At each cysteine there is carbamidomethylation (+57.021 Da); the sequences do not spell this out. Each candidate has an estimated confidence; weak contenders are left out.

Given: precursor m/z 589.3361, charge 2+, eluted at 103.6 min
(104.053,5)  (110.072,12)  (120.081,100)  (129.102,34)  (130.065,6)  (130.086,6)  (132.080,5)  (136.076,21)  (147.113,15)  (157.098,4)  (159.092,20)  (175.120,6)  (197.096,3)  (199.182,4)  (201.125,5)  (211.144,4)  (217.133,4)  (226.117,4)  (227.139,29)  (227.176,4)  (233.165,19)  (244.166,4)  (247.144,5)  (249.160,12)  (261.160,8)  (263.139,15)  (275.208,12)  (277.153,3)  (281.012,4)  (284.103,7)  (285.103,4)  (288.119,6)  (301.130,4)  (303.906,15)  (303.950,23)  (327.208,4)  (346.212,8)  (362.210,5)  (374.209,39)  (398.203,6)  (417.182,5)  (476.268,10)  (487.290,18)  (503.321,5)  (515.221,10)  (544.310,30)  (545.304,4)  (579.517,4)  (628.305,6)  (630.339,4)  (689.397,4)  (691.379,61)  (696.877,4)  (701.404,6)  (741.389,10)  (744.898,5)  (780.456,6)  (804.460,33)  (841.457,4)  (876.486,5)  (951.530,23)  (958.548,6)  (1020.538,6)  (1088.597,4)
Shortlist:
* [+27.9949]-VVFIFGPDKK - high
Formula: C58H88N12O14
Calculated monoisotopic mass: 1176.6543 Da
Precursor error: +2.8 ppm
Explained intensity: 59%
Cleavages seen: 7 of 9
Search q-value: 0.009
Source protein: Peroxiredoxin-6 (Prdx6, O08709)
Protein positions: 133-142
Organism: Mus musculus
Fragment matches:
- 147.11: y1+
- 275.21: y2+
- 544.31: y5+
- 804.46: y7+
- 951.53: y8+
- 476.27: y8++
- 227.14: b2+
- 374.21: b3+
- 487.29: b4+
- 691.38: b6+
- 129.10: y1-H2O+
- 130.09: y1-NH3+
- 346.21: a3+
- 233.17: internal FI-CO
- 247.14: internal VF
- 261.16: internal FI
- 398.20: internal GPDK
- 120.08: F immonium

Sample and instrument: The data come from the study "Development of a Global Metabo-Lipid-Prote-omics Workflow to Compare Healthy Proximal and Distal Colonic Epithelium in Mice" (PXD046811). The origin of the sample is Mus musculus. Digestion protease: trypsin. Which instrument and fragmentation? Q Exactive HF-X and HCD.